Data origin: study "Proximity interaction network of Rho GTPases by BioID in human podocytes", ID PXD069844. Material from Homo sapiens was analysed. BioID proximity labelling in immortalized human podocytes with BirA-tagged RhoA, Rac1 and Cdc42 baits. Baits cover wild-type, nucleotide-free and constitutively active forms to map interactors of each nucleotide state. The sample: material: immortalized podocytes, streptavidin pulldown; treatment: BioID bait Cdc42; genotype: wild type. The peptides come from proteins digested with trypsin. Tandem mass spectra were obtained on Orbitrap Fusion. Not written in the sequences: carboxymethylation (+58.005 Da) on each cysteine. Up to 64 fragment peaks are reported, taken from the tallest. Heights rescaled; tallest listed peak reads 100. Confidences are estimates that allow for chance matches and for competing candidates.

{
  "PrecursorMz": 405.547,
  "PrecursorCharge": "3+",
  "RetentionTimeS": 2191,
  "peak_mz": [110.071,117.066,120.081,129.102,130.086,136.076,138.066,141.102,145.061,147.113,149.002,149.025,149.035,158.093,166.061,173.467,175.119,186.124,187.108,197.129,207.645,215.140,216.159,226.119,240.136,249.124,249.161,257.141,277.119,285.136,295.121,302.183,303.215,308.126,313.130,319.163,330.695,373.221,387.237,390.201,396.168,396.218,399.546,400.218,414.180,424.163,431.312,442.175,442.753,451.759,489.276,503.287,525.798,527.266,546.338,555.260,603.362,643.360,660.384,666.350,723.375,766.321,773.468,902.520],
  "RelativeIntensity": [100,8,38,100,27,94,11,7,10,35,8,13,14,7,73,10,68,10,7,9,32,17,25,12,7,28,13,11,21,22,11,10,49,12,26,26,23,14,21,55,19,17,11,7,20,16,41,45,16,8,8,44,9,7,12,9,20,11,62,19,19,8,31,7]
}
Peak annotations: 110.071 is imm. H | 166.061 is b1 | 175.119 is y1 | 660.384 is y6 | 303.215 is y2 | 442.175 is b3 | 431.312 is y3 | 120.081 is imm. F | 207.645 is y3-NH3^2 | 773.468 is y7 | 249.124 is internal FE-CO | 313.130 is b2 | 216.159 is y3^2 | 330.695 is y6^2 | 285.136 is a2 | 387.237 is y7^2 | 277.119 is internal FE | 414.180 is a3 | 603.362 is y5 | 424.163 is b3-H2O | 442.753 is y8-H2O^2 | 546.338 is y4 | 138.066 is a1 | 643.360 is y6-NH3 | 295.121 is b2-H2O | 399.546 is p-H2O^3 | 302.183 is y5^2 | 555.260 is b4 | 451.759 is y8^2 | 766.321 is b7-H2O | 527.266 is a4 | 158.093 is y1-NH3
Top hit: (fo)-HFELGGDKKR
ID confidence: 0.90
Mods: formylation on the N-terminus | Chemical formula: C53H83N17O16 | Monoisotopic mass: 1213.6204 Da | Intensity explained: 57% | Measured neutral mass: 1213.619 Da